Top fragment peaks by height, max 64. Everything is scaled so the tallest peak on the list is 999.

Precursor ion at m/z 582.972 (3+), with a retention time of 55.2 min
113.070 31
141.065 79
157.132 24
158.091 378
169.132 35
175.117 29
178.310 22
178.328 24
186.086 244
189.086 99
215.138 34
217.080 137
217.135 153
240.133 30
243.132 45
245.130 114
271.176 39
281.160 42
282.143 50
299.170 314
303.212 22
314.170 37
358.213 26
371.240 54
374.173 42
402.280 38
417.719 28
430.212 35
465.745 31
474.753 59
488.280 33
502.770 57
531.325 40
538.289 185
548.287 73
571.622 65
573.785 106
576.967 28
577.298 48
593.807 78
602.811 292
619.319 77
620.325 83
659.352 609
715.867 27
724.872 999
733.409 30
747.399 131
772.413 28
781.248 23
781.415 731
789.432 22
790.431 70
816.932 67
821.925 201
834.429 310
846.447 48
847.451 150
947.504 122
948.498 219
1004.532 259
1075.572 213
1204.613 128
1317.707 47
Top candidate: NALMLEAGLSSEEVRK
Match probability: 0.99
Mods: none
Elemental formula: C73H127N21O26S
Theoretical neutral mass: 1745.8982 Da
Bond coverage: 13 of 15
Observed mass: 1745.894 Da
Peaks accounted for: 724.872 y13++ | 781.415 y14++ | 659.352 y12++ | 158.091 a2 | 299.170 b3 | 834.429 y7 | 602.811 y11++ | 1004.532 y9 | 186.086 b2 | 1075.572 y10 | 538.289 y10++ | 217.135 int LM-CO | 217.080 int SE | 747.399 y6 | 1204.613 y11 | 947.504 y8 | 245.130 int LM | 189.086 int SE-CO | 593.807 y11-H2O++ | 816.932 y15++ | 502.770 y9++ | 282.143 b3-NH3 | 577.298 precursor-NH3+++ | 1317.707 y12 | 243.132 int LE | 281.160 b3-H2O | 374.173 int MLE | 531.325 y4 | 271.176 a3 | 402.280 y3 | 314.170 int LEA | 430.212 b4 | 215.138 int LE-CO | 465.745 y8-NH3++ | 417.719 y7++ | 576.967 precursor-H2O+++ | 772.413 y14-H2O++ | 715.867 y13-H2O++ | 358.213 int LML | 303.212 y2

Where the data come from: The study covers Yarrowia lipolytica and Rhodotorula toruloides. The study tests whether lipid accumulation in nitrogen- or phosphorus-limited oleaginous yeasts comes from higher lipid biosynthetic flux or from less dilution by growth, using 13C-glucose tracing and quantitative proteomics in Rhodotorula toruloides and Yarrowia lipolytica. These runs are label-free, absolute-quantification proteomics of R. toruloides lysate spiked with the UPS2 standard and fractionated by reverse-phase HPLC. Recorded for this sample: strain: IFO0880; material: cells; method: label-free data-dependent acquisition, Orbitrap Fusion Lumos. Enzymatic digestion was performed using trypsin. Fragmentation technique: HCD.